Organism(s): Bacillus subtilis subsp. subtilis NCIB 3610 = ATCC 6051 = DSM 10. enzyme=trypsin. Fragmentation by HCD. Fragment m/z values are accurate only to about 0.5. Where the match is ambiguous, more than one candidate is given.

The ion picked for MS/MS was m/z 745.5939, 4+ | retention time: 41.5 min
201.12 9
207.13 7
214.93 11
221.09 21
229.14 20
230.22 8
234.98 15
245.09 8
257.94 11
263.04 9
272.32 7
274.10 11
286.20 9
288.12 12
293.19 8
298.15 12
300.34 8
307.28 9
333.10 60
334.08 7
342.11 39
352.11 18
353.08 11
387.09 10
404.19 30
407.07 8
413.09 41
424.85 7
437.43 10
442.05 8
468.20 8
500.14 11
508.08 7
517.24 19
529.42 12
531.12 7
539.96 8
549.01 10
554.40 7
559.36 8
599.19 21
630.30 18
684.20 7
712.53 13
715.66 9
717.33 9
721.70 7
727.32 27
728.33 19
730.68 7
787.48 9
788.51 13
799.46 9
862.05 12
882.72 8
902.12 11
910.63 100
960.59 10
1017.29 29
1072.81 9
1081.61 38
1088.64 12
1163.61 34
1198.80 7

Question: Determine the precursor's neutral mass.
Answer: The m/z less the proton mass (1.00728), all multiplied by 4, is 2978.346 Da.

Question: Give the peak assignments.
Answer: 221.09: b2; 286.20: y2-H2O; 352.11: b3; 712.53: y12 2+; 721.70: y18 3+; 862.05: y14 2+; 910.63: y15 2+; 1017.29: y17 2+; 1081.61: y18 2+; 1198.80: y20 2+

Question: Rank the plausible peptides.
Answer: {"GYMMTAYENVPLWHERDISHSSAER": "almost certain"}

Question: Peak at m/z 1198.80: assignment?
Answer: m/z 1198.80 = y20 2+; the last 20 residues (AYENVPLWHERDISHSSAER), charge 2+.

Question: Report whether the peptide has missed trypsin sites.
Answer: Number missed: 1, directly after R16.